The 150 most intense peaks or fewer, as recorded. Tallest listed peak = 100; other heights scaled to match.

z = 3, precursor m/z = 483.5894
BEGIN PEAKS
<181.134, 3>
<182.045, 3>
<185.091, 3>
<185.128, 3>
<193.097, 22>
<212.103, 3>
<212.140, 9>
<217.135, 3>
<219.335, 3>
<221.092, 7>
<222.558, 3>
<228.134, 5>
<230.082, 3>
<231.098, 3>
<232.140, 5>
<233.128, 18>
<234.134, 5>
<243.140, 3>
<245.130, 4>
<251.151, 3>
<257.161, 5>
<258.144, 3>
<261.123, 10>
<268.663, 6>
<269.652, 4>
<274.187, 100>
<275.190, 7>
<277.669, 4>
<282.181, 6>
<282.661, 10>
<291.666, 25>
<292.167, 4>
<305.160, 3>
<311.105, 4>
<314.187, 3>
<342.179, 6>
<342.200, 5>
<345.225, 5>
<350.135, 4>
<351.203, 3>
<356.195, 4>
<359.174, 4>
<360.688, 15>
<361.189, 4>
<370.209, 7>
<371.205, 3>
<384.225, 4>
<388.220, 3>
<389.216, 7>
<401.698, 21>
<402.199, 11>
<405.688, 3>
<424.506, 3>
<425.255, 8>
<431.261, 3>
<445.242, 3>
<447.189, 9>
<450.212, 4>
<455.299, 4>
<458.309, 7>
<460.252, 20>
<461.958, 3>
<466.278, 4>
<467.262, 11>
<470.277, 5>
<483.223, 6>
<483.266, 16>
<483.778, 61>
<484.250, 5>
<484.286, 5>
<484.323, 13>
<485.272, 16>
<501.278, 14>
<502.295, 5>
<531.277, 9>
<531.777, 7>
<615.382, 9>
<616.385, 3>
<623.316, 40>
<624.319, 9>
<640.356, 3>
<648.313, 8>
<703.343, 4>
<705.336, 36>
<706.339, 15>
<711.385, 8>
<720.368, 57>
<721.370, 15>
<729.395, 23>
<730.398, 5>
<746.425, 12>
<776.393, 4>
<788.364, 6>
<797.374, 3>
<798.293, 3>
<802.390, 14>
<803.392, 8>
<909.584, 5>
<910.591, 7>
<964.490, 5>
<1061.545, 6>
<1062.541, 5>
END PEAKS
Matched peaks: y2 274.187; y3 389.216; y4 460.252; y5 623.316; y6 720.368; y6²⁺ 360.688; y8 964.490; y9 1061.545; y9²⁺ 531.277; b4 388.220; b5 485.272; b5²⁺ 243.140; b6²⁺ 291.666; b7 729.395; y2-NH3 257.161; y3-H2O 371.205; y6-NH3 703.343; b4-H2O 370.209; b5-H2O 467.262; b6-H2O²⁺ 282.661; b7-H2O 711.385; b7-H2O²⁺ 356.195; internal PF-CO 217.135; internal PY-CO 233.128; internal PF 245.130; internal PY 261.123; internal PPF 342.179; internal YAD 350.135; internal GTKP 384.225; internal PYAD 447.189; internal KPPF 470.277; internal PY-CO+i 234.134; y2+i 275.190; b6²⁺+i 292.167; y6²⁺+i 361.189; y9²⁺+i 531.777; y5+i 624.319; y6+i 721.370; b7+i 730.398; y9+i 1062.541
Possible peptides:
1) TGTKPPFPYADVR (near certain)
Formula: C67H101N17O19; Calculated monoisotopic mass: 1447.7460 Da; Bond coverage: 8 of 12; Protein's organism: Chlorobaculum tepidum; Residues whose order the peaks leave open: T1-K4, V12-R13

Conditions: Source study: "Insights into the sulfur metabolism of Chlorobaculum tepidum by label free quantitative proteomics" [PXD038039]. This sample is of Chlorobaculum tepidum TLS origin. Enzyme: trypsin. How were the ions fragmented? By HCD.